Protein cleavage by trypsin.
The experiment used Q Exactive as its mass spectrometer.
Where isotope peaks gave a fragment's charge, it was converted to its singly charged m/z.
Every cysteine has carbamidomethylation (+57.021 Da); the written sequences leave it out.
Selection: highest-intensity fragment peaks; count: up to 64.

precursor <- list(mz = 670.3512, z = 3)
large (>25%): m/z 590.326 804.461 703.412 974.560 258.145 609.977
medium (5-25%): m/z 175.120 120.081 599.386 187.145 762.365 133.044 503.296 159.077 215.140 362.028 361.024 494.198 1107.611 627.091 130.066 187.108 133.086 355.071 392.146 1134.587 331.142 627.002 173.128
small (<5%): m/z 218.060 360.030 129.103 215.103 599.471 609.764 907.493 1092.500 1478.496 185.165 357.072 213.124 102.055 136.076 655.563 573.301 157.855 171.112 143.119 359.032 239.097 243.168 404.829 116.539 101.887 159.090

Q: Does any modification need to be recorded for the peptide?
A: No modification to report.

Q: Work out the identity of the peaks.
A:
175.120	y1 +R
503.296	y4 +NTL
590.326	y5 +S
703.412	y6 +L
804.461	y7 +T
974.560	y9 +GL
1134.587	y10 +C
159.077	b2 +TG
258.145	b3 +V
762.365	b7
1092.500	b10 +LCG
573.301	y5-NH3
143.119	int(GL-CO)
171.112	int(GL)
187.145	int(LT-CO)
215.140	int(LT)
218.060	int(CG)
331.142	int(LCG)
392.146	int(DEF)
102.055	immonium E
120.081	immonium F
133.044	immonium C(cam)

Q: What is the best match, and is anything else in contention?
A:
  TGVIDEFLCGLTLSNTLR	99%

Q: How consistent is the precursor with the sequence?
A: Theory gives m/z 670.3506; the error is then +0.9 ppm.

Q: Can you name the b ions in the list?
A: b2, b3, b7 and b10.